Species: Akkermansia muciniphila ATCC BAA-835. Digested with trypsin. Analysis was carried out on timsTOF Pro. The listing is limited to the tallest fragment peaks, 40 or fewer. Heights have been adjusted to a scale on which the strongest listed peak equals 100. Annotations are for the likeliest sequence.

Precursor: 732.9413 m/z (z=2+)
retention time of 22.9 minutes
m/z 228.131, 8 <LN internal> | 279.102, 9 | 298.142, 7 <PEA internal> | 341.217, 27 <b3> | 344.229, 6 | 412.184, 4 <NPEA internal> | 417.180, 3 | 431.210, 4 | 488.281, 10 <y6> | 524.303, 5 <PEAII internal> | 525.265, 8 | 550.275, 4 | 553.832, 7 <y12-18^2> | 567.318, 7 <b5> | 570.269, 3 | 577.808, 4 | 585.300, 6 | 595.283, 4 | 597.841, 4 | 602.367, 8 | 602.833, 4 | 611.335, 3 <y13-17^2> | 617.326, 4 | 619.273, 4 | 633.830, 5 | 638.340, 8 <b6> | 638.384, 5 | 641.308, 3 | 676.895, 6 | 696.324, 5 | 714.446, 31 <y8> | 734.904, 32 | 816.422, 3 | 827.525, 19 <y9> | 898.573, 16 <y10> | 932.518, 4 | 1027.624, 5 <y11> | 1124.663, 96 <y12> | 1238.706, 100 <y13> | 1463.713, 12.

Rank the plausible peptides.
LLNPEAIIIGGGVAK (prob. 0.99)